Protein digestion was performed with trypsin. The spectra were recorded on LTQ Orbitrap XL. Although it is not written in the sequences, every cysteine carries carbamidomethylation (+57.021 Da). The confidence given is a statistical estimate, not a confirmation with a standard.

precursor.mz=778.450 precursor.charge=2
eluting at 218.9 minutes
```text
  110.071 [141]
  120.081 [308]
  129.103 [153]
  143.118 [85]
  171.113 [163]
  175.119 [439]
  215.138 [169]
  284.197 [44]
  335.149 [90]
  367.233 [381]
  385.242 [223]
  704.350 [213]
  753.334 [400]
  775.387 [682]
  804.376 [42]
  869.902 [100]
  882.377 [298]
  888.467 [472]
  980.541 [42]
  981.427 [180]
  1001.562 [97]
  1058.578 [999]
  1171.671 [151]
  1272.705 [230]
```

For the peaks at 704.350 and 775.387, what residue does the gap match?
A residue mass of 71.037, that of alanine (A), matches the observed gap of 71.037.

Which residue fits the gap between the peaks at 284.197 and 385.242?
A difference of 101.045 is observed; it matches threonine (T), residue mass 101.048.

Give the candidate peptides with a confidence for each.
1) AVITLGLLAQQLCR (firm, 99%)

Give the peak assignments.
y9 at 1058.578; y6 at 775.387; y7 at 888.467; y1 at 175.119; b4-H2O at 367.233; y11 at 1272.705; b4 at 385.242; y5 at 704.350; int(IT) at 215.138; b2 at 171.113; y10 at 1171.671; y8 at 1001.562; y2 at 335.149; a2 at 143.118; b3 at 284.197